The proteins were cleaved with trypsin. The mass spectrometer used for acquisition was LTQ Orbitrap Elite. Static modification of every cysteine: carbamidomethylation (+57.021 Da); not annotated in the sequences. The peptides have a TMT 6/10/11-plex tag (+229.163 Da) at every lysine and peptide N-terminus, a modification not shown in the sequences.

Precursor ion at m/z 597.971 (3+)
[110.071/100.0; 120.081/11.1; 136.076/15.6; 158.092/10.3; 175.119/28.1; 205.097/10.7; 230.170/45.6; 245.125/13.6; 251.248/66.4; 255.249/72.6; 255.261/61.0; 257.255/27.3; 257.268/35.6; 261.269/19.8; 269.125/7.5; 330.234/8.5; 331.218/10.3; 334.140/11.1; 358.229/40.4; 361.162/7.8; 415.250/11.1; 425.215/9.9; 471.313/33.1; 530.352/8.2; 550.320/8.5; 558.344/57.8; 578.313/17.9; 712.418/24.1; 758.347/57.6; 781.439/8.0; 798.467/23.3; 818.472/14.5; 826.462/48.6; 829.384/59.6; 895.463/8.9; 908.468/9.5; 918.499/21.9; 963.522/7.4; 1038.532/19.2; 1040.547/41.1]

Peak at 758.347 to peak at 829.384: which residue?
A difference of 71.037 is observed; it matches alanine (A), residue mass 71.037.

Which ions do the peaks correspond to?
y1 +R = 175.12, y3 +YS = 425.22, y6 +GFE = 758.35, y7 +A = 829.38, b1 +Q = 358.23, b2 +L = 471.31, b3 +S = 558.34, b5 +PG = 712.42, b6 +N = 826.46, b7 +H = 963.52, y1-NH3 = 158.09, y2-NH3 = 245.13, a1 = 330.23, a3 = 530.35, a6 = 798.47, GF internal = 205.10, PGN internal = 269.13, GFE internal = 334.14, immonium H = 110.07, immonium F = 120.08, immonium Y = 136.08, intact tag = 230.17

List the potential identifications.
QLSPGNHAGFEYSR (0.99)

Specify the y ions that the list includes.
y1, y3, y6 and y7.

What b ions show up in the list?
b1, b2, b3, b5, b6 and b7.